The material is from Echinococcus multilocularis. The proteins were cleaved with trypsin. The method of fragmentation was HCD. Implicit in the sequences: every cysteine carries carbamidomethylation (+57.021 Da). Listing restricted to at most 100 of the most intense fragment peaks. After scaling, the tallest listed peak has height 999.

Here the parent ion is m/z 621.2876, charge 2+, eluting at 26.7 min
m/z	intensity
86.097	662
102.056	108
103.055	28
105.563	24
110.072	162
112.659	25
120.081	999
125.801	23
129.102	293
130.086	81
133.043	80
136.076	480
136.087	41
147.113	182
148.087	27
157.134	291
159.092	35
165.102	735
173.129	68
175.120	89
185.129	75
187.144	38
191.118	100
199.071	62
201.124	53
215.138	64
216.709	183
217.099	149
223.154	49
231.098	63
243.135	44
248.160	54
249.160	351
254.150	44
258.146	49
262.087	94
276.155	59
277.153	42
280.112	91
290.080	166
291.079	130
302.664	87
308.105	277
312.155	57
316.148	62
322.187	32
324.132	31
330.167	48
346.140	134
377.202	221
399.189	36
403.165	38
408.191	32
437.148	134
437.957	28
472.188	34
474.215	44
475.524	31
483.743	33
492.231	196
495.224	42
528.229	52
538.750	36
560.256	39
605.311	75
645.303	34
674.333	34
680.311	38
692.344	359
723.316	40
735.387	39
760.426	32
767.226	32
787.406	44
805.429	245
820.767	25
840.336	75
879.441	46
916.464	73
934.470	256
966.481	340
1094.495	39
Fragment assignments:
- y1, 147.113
- y2, 276.155
- y3, 377.202
- y4, 492.231
- y5, 605.311
- y6, 692.344
- y7, 805.429
- y8, 934.470
- y9, 1094.495
- b2, 308.105
- b3, 437.148
- y1-18, 129.102
- y1-17, 130.086
- y2-18, 258.146
- y4-18, 474.215
- y6-18, 674.333
- y8-18, 916.464
- y9-18(2+), 538.750
- a2, 280.112
- int. IS-28, 173.129
- int. IS, 201.124
- int. EI-28, 215.138
- int. TE, 231.098
- int. EI, 243.135
- int. CE-28, 262.087
- int. CE, 290.080
- int. EIS-18, 312.155
- int. SID, 316.148
- int. EIS, 330.167
- int. CEI, 403.165
- L/I immonium, 86.097
- E immonium, 102.056
- F immonium, 120.081
- C(cam) immonium, 133.043
Candidates:
  FCEISIDTEK | 99%
Elemental formula: C53H84N12O20S
Calculated monoisotopic mass: 1240.5646 Da
Precursor error: -3.1 ppm
Cleavages seen: 9 of 9
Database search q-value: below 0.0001
Species: Echinococcus multilocularis